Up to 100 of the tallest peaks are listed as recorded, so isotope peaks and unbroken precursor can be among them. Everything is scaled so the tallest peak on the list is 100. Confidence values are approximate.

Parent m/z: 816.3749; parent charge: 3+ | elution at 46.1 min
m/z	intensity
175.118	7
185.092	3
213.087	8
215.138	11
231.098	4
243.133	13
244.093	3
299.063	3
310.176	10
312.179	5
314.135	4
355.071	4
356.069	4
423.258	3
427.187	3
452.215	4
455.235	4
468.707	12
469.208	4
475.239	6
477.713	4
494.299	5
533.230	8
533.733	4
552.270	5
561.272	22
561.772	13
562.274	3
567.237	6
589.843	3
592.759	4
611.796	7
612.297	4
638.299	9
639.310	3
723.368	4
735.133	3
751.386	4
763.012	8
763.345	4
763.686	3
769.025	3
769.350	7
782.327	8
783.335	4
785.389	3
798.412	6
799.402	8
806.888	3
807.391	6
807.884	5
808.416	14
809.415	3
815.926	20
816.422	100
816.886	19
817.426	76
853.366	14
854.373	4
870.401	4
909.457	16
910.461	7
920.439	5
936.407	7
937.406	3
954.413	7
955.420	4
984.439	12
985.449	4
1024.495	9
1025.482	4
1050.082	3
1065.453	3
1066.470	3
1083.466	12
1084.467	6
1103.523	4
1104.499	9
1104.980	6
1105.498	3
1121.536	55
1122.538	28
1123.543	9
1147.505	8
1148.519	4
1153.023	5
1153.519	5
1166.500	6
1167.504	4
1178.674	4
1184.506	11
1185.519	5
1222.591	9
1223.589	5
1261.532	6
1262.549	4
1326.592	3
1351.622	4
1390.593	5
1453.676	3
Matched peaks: 175.118 is y1 +R | 312.179 is y2 +H | 475.239 is y3 +Y | 638.299 is y4 +Y | 751.386 is y5 +L | 808.416 is y6 +G | 909.457 is y7 +T | 455.235 is y7(2+) | 1024.495 is y8 +D | 1121.536 is y9 +P | 561.272 is y9(2+) | 1222.591 is y10 +T | 611.796 is y10(2+) | 1351.622 is y11 +E | 1104.499 is y19(2+) | 1153.023 is y20(2+) +P | 1326.592 is b13 | 1103.523 is y9-H2O | 552.270 is y9-H2O(2+) | 314.135 is internal TPD | 452.215 is internal PPQE | 567.237 is internal PPQED | 561.772 is y9(2+) M+1 | 562.274 is y9(2+) M+2 | 612.297 is y10(2+) M+1 | 809.415 is y6 M+1 | 910.461 is y7 M+1 | 1122.538 is y9 M+1 | 1123.543 is y9 M+2 | 1153.519 is y20(2+) M+1 | 1223.589 is y10 M+1
Match: AAPPQEDSQATETPDTGLYYHR
Reliability: 0.99
PTMs: none
Error: -0.3 ppm
Bond coverage: 13 of 21
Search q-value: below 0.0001
Protein's organism: Mus musculus
Measured neutral mass: 2446.103 Da
Residues the ladder does not order: P4-T11

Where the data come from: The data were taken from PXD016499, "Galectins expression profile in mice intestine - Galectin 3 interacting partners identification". This one is from Mus musculus. Proteins were subjected to digestion with trypsin. Method used for fragmentation: HCD.